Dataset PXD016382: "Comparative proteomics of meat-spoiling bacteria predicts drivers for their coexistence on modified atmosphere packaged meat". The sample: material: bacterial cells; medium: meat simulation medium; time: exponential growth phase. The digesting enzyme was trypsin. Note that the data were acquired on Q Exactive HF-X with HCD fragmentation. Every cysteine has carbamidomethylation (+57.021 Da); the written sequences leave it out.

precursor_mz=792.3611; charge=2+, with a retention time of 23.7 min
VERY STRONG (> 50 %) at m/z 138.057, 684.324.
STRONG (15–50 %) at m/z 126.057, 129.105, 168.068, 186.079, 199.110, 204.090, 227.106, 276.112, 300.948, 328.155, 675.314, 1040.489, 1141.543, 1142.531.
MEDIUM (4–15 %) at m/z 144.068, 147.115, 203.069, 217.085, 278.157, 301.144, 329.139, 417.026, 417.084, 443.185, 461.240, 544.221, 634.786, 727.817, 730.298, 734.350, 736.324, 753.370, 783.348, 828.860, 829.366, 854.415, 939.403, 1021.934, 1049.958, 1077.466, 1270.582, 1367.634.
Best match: TDPETGETTTSDTTK 0.99
Calculated mass: 1582.6846 Da
Explained intensity: 39%
Bonds covered: 7 of 14
Source protein: Transporter (RAK27_06605, A0AAW9JUR0)
Protein's organism: Carnobacterium maltaromaticum
Measured neutral mass: 1582.708 Da
Identified fragments: 147.115 is y1, 753.370 is y7, 854.415 is y8, 1040.489 is y10, 1141.543 is y11, 1270.582 is y12, 1367.634 is y13, 684.324 is y13 2+, 217.085 is b2, 443.185 is b4, 730.298 is b7, 129.105 is y1-H2O, 675.314 is y13-H2O 2+, 783.348 is precursor-H2O 2+, 328.155 is int. PET